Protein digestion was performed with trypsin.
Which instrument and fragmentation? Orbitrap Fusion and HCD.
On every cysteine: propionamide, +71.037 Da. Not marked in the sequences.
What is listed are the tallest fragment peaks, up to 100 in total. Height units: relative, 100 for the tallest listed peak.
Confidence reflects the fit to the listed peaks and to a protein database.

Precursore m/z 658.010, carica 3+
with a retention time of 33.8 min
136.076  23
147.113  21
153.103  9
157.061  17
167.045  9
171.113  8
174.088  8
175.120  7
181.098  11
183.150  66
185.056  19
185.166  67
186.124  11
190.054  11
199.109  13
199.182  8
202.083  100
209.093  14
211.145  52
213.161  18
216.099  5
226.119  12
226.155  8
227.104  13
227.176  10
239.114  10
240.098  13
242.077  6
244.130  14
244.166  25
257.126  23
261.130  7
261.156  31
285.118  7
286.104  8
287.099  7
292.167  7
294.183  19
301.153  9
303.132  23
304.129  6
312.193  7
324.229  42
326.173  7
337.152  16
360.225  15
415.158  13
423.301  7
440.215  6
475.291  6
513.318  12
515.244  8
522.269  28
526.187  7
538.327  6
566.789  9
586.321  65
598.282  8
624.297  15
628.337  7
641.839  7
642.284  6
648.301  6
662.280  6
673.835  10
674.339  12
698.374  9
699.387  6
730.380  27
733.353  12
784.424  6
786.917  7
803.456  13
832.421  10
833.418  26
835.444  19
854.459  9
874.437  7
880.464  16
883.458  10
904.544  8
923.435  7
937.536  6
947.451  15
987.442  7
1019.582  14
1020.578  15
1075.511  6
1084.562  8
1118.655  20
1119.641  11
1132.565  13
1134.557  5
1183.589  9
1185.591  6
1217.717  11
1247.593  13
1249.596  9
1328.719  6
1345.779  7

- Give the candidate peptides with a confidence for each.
  1) SNTPILVDGKDVM(+15.99)PEVNK	near certain

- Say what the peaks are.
  y1: 147.113
a2: 174.088
b2-NH3: 185.056
b2: 202.083
y2-NH3: 244.130
y2: 261.156
b3-H2O: 285.118
b3-NH3: 286.104
internal TPI-H2O: 294.183
internal DGK: 301.153
b3: 303.132
internal TPI: 312.193
internal PIL: 324.229
internal PEV: 326.173
y3: 360.225
internal PEVN: 440.215
internal PILVD: 538.327
y10²⁺: 566.789
y5: 586.321
y11²⁺: 624.297
y12-CH4SO²⁺: 641.839
y12²⁺: 673.835
y12²⁺ 13C: 674.339
y13-CH4SO²⁺: 698.374
y13²⁺: 730.380
y6: 733.353
y14²⁺: 786.917
y7: 832.421
y15²⁺: 835.444
y8-CH4SO: 883.458
y8: 947.451
y10: 1132.565
y11-CH4SO: 1183.589
y11: 1247.593

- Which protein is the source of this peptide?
  Glucose-6-phosphate isomerase (GPI, P06744), residues 107 to 124.

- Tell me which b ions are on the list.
  b2 and b3.

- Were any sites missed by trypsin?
  Uncut after K10; total 1.